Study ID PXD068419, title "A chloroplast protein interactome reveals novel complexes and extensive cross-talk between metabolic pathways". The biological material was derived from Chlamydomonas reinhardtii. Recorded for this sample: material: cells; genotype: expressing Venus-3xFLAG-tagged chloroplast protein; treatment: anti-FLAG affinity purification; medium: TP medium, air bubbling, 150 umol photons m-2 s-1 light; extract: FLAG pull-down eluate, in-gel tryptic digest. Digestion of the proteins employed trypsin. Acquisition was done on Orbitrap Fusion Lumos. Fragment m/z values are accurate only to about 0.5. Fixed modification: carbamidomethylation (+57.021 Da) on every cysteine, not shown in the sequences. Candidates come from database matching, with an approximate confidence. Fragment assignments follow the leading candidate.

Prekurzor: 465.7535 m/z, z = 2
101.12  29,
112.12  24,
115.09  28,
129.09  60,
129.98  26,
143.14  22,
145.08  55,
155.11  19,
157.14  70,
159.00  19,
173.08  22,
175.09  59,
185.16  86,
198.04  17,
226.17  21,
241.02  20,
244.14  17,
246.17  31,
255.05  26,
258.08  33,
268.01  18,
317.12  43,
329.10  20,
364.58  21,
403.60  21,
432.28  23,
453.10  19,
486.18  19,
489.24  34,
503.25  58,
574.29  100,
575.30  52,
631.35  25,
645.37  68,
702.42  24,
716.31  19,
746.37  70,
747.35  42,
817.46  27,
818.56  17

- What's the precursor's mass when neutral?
  Mass (neutral) 929.492 Da, computed as (m/z − 1.00728) × 2.

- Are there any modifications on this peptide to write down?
  None to report.

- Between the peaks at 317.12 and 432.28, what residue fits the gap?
  The gap equals 115.16 and corresponds to aspartate (D), which has a residue mass of 115.03.

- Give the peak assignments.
  y1 +R at 175.09; y2 +A at 246.17; y3 +A at 317.12; y4 +D at 432.28; y5 +A at 503.25; y6 +A at 574.29; y7 +A at 645.37; y8 +T at 746.37; y9 +A at 817.46; b2 +LA at 185.16; a3 at 258.08; a2 or y1-H2O at 157.14; y8 isotope at 747.35; y9 isotope at 818.56

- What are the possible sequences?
  1. LATAAADAAR 0.99

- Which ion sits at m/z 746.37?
  m/z 746.37 is assigned as y8, that is, the last 8 residues (TAAADAAR), charge 1+.

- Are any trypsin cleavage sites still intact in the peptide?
  None.